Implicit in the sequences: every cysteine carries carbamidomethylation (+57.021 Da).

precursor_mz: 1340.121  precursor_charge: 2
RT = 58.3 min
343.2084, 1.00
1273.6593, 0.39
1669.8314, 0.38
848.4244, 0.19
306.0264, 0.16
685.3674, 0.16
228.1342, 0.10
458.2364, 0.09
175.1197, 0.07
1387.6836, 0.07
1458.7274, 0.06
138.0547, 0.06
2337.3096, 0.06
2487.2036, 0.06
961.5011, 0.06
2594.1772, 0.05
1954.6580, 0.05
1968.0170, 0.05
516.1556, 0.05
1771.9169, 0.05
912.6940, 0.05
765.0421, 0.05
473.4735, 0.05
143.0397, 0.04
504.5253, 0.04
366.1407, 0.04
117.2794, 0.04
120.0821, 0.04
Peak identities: 120.0821 [imm F], 175.1197 [y1], 228.1342 [b3], 343.2084 [y3], 458.2364 [y4], 685.3674 [y6], 848.4244 [y7], 961.5011 [y8], 1273.6593 [y11], 1387.6836 [y12], 1458.7274 [y13], 1669.8314 [y15]
Potential peptides:
  GAVFEGCGMTPNANPSQIYNIDPAR | 0.90
Modified residues: only the fixed ones
Formula: C114H175N33O38S2
Share of listed intensity explained: 75%
Bond coverage: 11 of 24
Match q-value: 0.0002
Protein: Serine--tRNA ligase, mitochondrial (SARS2, Q9NP81)
Species: Homo sapiens

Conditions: The biological source of the sample is Homo sapiens. Proteolysis was carried out with trypsin. The peptides were measured on Q Exactive HF.